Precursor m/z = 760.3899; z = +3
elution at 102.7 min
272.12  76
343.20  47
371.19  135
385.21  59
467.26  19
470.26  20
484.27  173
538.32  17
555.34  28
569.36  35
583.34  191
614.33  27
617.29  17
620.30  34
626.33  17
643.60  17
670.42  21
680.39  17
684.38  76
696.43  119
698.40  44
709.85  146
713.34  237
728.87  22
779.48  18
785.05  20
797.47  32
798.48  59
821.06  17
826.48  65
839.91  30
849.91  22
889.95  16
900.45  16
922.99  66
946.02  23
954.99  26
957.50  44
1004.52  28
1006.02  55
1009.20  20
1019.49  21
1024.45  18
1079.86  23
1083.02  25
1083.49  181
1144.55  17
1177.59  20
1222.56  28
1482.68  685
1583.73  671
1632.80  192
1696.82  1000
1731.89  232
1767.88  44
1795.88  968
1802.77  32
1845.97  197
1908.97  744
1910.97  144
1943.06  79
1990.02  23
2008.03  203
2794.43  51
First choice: GDVVIVLTGWRPGSGFTNTM(ox)R 90%
PTMs: oxidation on M20; Calculated mass: 2278.1528 Da; Precursor mass error: -2.2 ppm; Bonds covered: 9 of 20; Species: Homo sapiens
Fragment assignments:
- y15, 1696.82
- y16, 1795.88
- y17, 1908.97
- y13, 1482.68
- y14, 1583.73
- y12++, 713.34
- y16-CH4SO, 1731.89
- y18, 2008.03
- b6, 583.34
- y10, 1083.49
- b5, 484.27
- b4, 371.19
- b7, 696.43
- b3, 272.12
- y17-CH4SO++, 922.99
- a4, 343.20
- y11++, 620.30
- b8, 797.47
- y15-H2O++, 839.91
- y18++, 1004.52
- y11-NH3, 1222.56
- y17++, 954.99
- y18-H2O, 1990.02
- y10-CH4SO, 1019.49

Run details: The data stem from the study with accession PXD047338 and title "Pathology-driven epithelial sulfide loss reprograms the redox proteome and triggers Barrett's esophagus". Species sampled: Homo sapiens. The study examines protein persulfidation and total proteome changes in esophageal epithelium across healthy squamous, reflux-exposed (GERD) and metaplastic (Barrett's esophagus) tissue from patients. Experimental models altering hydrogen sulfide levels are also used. Experimental condition: material: esophageal biopsy. Digested with trypsin. The data come from timsTOF Pro 2.